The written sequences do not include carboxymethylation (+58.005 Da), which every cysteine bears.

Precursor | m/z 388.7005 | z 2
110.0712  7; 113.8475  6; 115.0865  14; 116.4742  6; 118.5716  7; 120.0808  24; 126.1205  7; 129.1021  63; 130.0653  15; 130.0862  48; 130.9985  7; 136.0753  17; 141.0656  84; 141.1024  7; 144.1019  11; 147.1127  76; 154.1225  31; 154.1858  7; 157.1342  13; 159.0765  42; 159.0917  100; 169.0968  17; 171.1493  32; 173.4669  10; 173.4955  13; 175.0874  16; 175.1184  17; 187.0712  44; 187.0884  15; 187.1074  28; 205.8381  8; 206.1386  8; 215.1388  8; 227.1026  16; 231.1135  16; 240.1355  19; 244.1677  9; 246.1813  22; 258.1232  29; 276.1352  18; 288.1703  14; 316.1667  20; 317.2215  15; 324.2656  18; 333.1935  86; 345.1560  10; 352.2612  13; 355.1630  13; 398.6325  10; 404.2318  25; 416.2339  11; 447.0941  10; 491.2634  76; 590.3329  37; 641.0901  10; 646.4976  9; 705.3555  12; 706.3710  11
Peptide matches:
1. ADVSAWK	99%
Modifications: none
Monoisotopic mass: 775.3865 Da
Mass error: -0.0 ppm
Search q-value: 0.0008
Taxon: Homo sapiens
Measured neutral mass: 775.386 Da
Identified fragments: 159.0917 -> immonium W, 333.1935 -> y2, 491.2634 -> y4, 147.1127 -> y1, 129.1021 -> y1-H2O, 130.0862 -> y1-NH3, 187.0712 -> b2, 159.0765 -> a2, 590.3329 -> y5, 258.1232 -> internal AW, 187.1074 -> internal VS, 404.2318 -> y3, 316.1667 -> y2-NH3, 169.0968 -> internal VS-H2O, 355.1630 -> b4-H2O, 705.3555 -> y6, 345.1560 -> internal SAW

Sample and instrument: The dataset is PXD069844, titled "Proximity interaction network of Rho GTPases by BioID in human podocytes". This one is from Homo sapiens. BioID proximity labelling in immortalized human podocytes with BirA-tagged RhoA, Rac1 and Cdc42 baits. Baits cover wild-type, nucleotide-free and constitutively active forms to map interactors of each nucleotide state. Proteins were subjected to digestion with trypsin. The mass spectrometer used for acquisition was Orbitrap Fusion.